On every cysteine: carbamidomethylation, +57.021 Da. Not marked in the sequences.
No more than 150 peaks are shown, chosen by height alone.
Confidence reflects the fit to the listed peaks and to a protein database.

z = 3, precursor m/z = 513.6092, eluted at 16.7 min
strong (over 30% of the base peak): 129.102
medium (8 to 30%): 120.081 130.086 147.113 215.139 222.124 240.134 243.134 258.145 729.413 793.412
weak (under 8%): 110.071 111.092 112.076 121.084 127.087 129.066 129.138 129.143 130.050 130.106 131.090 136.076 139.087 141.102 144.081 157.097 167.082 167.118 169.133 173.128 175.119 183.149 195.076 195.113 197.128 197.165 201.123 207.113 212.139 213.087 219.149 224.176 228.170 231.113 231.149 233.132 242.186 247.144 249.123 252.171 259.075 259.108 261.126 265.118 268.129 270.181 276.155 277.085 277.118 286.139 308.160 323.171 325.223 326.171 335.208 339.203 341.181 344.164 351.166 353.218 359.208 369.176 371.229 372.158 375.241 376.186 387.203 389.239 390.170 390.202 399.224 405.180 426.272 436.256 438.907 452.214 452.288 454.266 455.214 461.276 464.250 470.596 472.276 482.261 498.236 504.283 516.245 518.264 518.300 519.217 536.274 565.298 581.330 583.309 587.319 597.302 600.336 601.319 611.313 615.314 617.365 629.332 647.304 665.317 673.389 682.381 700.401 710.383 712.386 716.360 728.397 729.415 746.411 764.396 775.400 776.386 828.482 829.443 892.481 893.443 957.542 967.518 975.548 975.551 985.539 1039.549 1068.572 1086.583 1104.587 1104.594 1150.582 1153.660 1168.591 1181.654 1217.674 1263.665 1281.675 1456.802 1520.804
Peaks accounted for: 120.081 imm. F, 121.084 imm. F isotope, 129.102 y1-H2O, 130.086 y1-NH3, 131.090 y1-NH3 isotope, 147.113 y1, 240.134 b2-H2O, 258.145 b2, 276.155 y2, 353.218 b3-H2O, 371.229 b3, 372.158 EM[Oxidation]L-H2O internal, 375.241 FVK internal, 376.186 EFV internal, 389.239 y3, 390.170 EM[Oxidation]L internal, 390.202 y9+++, 405.180 KEM[Oxidation] internal, 470.596 y11+++, 472.276 y4-CH4SO, 482.261 b4-H2O, 504.283 EFVK internal, 518.264 y4-H2O, 518.300 KLEF internal, 536.274 y4, 601.319 y5-CH4SO, 629.332 b5-H2O, 647.304 y5-H2O, 665.317 y5, 728.397 b6-H2O, 729.413 y6-CH4SO, 746.411 b6, 775.400 y6-H2O, 776.386 y6-NH3, 793.412 y6, 828.482 y7-CH4SO, 892.481 y7, 975.551 y8-CH4SO, 985.539 b8-H2O, 1039.549 y8, 1086.583 b9-CH4SO, 1104.594 y9-CH4SO, 1150.582 b9, 1168.591 y9, 1217.674 y10-CH4SO, 1263.665 b10, 1281.675 y10
Likeliest peptide: EKLEFVKEM[Oxidation]LEK [secure]
Modifications: oxidation on M9; Formula: C69H115N15O22S; Calculated monoisotopic mass: 1537.8062 Da; Error: -0.3 ppm; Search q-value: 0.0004; Protein: 60S ribosomal protein L3 (PF3D7_1027800, Q8IJC6); Protein positions: 187-198; Species: Plasmodium falciparum; Precursor neutral mass: 1537.806 Da

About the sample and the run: The sample comes from Plasmodium falciparum 3D7. Protein cleavage by trypsin. For these measurements the instrument was Q Exactive.